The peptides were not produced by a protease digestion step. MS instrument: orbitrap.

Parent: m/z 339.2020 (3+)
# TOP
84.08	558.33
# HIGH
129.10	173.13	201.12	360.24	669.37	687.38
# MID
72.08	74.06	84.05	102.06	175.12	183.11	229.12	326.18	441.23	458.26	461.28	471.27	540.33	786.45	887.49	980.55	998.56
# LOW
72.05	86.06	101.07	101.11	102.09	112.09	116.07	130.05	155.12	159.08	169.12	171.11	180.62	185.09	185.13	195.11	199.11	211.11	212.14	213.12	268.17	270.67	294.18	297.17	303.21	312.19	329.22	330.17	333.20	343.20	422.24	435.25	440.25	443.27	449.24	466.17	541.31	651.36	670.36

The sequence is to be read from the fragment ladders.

The precursor, m/z 339.2020 with charge state 3+, has neutral mass 1014.584 Da.

y series (read from the C-terminus; start 19.018, water plus a proton):
y1 175.12: +156.10 = R
y2 303.21: +128.09 = K
y3 360.24: +57.03 = G
y4 461.28: +101.04 = T
y5 558.33: +97.05 = P
y6 687.38: +129.05 = E
y7 786.45: +99.07 = V
y8 887.49: +101.04 = T
Last y -> MH+ (whole peptide): 128.10 = K

b ladder, starting at 1.007 for a proton, read from the N-terminus:
b 329.22: +328.21 = a stretch of undetermined residues
b 458.26: +129.04 = E

The match is KTVEPTGKR (calculated mass 1014.582 Da).

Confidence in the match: 0.99
Explained peaks: 72.08 V immonium, 74.06 T immonium, 84.05 E-H2O immonium, 84.08 K-NH3 immonium, 101.11 a1, 102.06 E immonium, 112.09 R-NH3 immonium, 159.08 int TG, 171.11 int PT-CO, 173.13 int TV-CO, 175.12 y1, 180.62 y3 2+, 183.11 int TV-H2O, 199.11 int PT, 201.12 int TV, 211.11 int VE-H2O, 212.14 b2-H2O, 213.12 b2-NH3, 229.12 int VE, 270.67 y5-H2O 2+, 303.21 y2, 312.19 b3-NH3, 329.22 b3, 330.17 int TVE, 333.20 precursor-H2O 3+, 343.20 y3-NH3, 360.24 y3, 435.25 y8-H2O 2+, 440.25 b4-H2O, 441.23 b4-NH3, 443.27 y4-H2O, 458.26 b4, 461.28 y4, 540.33 y5-H2O, 541.31 y5-NH3, 558.33 y5, 669.37 y6-H2O, 670.36 y6-NH3, 687.38 y6, 786.45 y7, 887.49 y8